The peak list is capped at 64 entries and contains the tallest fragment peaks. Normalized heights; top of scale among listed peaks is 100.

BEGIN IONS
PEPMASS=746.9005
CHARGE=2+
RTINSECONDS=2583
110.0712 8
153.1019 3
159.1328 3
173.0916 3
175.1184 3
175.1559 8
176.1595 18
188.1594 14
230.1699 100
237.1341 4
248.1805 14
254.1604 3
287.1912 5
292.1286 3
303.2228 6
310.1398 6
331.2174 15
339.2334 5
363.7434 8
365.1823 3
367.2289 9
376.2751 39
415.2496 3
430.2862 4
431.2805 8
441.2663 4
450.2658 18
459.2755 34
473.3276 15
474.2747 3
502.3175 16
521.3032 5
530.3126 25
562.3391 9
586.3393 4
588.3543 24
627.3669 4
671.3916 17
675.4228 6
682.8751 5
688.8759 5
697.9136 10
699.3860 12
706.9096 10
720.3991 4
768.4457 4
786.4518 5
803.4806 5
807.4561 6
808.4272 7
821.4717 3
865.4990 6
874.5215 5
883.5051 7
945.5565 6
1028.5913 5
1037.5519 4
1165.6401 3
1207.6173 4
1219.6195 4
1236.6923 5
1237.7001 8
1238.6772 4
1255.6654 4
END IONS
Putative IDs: {"[+229.1629]-HT[+79.9663]AAQLGEK[+229.1629]": "99%"}
Modifications: a TMT 6/10/11-plex tag on the N-terminus, phosphorylation on T2 and a TMT 6/10/11-plex tag on K9
Mass error: +0.8 ppm
Intensity explained: 39%
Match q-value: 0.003
Protein: Solute carrier family 12 member 2 (SLC12A2, P55011)
Location: 229-237
Taxon: Homo sapiens
Precursor neutral mass: 1491.786 Da
Order not shown by the fragments: G7-E8
Annotation: Imm-H 110.07 | cleaved tag 230.17 | a1 339.23 | b1 367.23 | y1 376.28 | b2-H3PO4 450.27 | b3-H3PO4 521.30 | y3 562.34 | y4 675.42 | precursor-H3PO4²⁺ 697.91 | b5-H3PO4 720.40 | y5-NH3 786.45 | y5 803.48 | y6 874.52 | y7 945.56 | y8-H3PO4 1028.59

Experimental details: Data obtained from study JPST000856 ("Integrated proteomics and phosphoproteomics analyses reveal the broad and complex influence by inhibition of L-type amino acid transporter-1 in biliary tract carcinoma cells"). The sample under study is from Homo sapiens. Sample conditions: strain: KKU-100; material: biliary tract cancer cells; extract: IMAC phosphopeptide enrichment. Peptides were generated by digestion with trypsin. These spectra were measured on Q Exactive.